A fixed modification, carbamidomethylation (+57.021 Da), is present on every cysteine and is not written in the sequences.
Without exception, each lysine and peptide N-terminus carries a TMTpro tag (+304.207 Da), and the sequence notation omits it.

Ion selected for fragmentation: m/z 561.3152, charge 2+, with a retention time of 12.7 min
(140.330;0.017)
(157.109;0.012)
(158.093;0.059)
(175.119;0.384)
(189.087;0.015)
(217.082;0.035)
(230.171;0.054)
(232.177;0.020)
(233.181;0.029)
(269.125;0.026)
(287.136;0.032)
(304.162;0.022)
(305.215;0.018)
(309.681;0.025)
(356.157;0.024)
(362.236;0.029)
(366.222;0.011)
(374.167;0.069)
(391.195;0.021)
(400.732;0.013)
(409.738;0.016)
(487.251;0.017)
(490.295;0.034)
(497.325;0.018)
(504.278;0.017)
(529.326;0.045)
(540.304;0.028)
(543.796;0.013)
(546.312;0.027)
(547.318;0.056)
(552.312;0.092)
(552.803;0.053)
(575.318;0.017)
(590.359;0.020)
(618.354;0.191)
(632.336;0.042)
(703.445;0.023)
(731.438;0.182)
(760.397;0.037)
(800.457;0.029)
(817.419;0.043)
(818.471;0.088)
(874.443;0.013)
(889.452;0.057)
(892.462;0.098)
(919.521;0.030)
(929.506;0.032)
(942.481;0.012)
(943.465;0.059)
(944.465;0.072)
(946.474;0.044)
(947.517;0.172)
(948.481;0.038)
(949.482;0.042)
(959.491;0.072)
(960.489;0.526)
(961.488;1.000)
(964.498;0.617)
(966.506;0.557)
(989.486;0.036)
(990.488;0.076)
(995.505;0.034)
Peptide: GQGALSER, 99%
Molecular formula: C40[13C]7H81N13[15N]2O16 | Calculated mass: 1120.6161 Da | Explained intensity: 32% | Bonds covered: 7 of 7 | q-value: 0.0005 | Organism: Mus musculus | Stretches of unproven order: none
Annotation:
  175.119 y1
  304.162 y2
  391.195 y3
  504.278 y4
  575.318 y5
  632.336 y6
  760.397 y7
  362.236 b1
  490.295 b2
  547.318 b3
  618.354 b4
  731.438 b5
  818.471 b6
  947.517 b7
  157.109 y1-H2O
  158.093 y1-NH3
  287.136 y2-NH3
  374.167 y3-NH3
  487.251 y4-NH3
  800.457 b6-H2O
  929.506 b7-H2O
  590.359 a4
  703.445 a5
  919.521 a7
  552.312 p-H2O^2+
  552.803 p-NH3^2+
  305.215 intact tag

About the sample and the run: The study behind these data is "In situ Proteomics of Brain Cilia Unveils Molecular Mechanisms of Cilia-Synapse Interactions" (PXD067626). Biological source: Mus musculus. Proximity biotinylation with an Arl13b-TurboID knock-in mouse was used to map the proteome of primary cilia in brain and compare it with kidney cilia. Streptavidin-enriched biotinylated proteins from TurboID and control tissues were quantified by multiplexed TMTpro proteomics after high-pH fractionation. Recorded for this sample: extract: streptavidin-enriched biotinylated proteins; fraction: fraction 9. Digestion of the proteins employed trypsin. Peptide fragmentation: HCD.